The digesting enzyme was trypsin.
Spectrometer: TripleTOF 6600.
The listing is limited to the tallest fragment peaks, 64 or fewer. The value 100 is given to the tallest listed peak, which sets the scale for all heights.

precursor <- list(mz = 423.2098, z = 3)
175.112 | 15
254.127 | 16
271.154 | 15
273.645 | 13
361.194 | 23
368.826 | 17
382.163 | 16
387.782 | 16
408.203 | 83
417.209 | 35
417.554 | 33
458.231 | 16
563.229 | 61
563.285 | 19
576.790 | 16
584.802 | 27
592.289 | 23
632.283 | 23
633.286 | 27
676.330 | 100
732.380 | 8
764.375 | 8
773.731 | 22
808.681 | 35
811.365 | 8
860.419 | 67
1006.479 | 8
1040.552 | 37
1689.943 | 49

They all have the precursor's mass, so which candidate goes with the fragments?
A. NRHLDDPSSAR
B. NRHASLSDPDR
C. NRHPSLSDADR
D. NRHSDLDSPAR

The answer is C.

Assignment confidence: 99%
Fragment matches:
| m/z | ion |
|---|---|
| 254.127 | b2-NH3 |
| 271.154 | b2 |
| 361.194 | y3 |
| 408.203 | b3 |
| 417.209 | precursor-H2O³⁺ |
| 563.229 | y5 |
| 592.289 | b5 |
| 676.330 | y6 |
| 860.419 | y8 |